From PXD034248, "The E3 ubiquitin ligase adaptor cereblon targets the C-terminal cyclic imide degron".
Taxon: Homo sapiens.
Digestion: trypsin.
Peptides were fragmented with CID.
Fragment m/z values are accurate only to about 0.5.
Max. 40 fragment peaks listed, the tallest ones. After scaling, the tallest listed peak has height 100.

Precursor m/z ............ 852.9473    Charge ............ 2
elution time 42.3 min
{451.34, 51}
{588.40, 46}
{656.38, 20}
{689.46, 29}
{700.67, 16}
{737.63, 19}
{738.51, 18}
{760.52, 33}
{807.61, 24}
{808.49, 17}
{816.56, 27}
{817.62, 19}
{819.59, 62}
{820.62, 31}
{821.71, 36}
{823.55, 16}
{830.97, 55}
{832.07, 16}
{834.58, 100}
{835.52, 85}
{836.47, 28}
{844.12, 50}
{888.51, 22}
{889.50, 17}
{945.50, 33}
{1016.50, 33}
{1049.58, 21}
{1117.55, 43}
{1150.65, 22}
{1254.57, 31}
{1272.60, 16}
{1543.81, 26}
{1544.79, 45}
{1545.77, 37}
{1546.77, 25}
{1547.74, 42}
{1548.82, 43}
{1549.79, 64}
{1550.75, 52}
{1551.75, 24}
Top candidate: (+304.21)-SYTC(+57.02)EATHK(+304.21), 99%
Monoisotopic mass: 1703.8798 Da; Precursor error: +0.1 ppm; Measured neutral mass: 1703.880 Da; Termini: one end was not made by the enzyme; Order not fixed by the main ion series: S1-Y2
Identified fragments:
451.34  y1
588.40  y2
656.38  b3
689.46  y3
760.52  y4
816.56  b4
844.12  parent-H2O^2+
889.50  y5
945.50  b5
1016.50  b6
1049.58  y6
1117.55  b7
1150.65  y7
1254.57  b8